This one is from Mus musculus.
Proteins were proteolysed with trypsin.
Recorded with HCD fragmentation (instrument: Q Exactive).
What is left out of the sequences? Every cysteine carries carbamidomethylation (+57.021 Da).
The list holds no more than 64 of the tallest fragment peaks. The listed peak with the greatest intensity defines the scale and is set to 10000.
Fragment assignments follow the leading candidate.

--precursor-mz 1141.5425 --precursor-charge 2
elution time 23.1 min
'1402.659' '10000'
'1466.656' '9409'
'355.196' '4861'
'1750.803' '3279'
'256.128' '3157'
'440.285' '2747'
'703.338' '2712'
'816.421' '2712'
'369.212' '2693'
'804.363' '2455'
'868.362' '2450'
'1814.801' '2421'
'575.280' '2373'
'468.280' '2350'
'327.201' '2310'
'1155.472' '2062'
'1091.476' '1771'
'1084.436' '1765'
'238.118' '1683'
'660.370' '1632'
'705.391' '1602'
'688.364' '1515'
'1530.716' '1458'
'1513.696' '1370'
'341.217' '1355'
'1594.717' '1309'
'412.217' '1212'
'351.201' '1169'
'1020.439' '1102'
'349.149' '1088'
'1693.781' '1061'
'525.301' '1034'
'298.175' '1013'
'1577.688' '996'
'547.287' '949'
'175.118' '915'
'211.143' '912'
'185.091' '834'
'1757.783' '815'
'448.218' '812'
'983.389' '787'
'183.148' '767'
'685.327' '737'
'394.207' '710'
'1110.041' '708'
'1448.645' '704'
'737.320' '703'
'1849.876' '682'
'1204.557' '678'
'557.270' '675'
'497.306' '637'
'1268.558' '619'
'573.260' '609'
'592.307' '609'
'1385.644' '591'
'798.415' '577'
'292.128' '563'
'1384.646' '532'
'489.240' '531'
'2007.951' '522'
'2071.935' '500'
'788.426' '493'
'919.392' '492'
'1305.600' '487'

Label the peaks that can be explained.
175.118 is y1 +R | 737.320 is y6 | 868.362 is y7 +M | 983.389 is y8 +D | 1084.436 is y9 +T | 1155.472 is y10 +A | 1268.558 is y11 +L | 1466.656 is y13 +PT | 1594.717 is y14 +Q | 1757.783 is y15 +Y | 1814.801 is y16 +G | 2071.935 is y19 +SAV | 211.143 is b2 +IP | 298.175 is b3 +S | 369.212 is b4 +A | 468.280 is b5 +V | 525.301 is b6 +G | 688.364 is b7 +Y | 816.421 is b8 +Q | 804.363 is y7-CH4SO | 919.392 is y8-CH4SO | 1020.439 is y9-CH4SO | 1091.476 is y10-CH4SO | 1204.557 is y11-CH4SO | 1305.600 is y12-CH4SO | 1402.659 is y13-CH4SO | 1448.645 is y13-H2O | 1530.716 is y14-CH4SO | 1577.688 is y14-NH3 | 1693.781 is y15-CH4SO | 1750.803 is y16-CH4SO | 1849.876 is y17-CH4SO | 351.201 is b4-H2O | 798.415 is b8-H2O | 183.148 is a2 | 341.217 is a4 | 440.285 is a5 | 497.306 is a6 | 660.370 is a7 | 788.426 is a8 | 238.118 is internal-PSA-H2O | 256.128 is internal-PSA | 349.149 is internal-GYQ | 355.196 is internal-PSAV | 412.217 is internal-PSAVG | 448.218 is internal-VGYQ | 575.280 is internal-PSAVGY

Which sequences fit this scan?
IPSAVGYQPTLATDMGTM[Oxidation]QER
Confidence: very likely, 95%

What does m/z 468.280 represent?
The m/z 468.280 peak is b5, meaning the first 5 residues (IPSAV), charge 1+.

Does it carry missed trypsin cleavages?
The peptide contains none.

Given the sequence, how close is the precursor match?
The calculated value is m/z 1141.5432, and the resulting error is -0.6 ppm.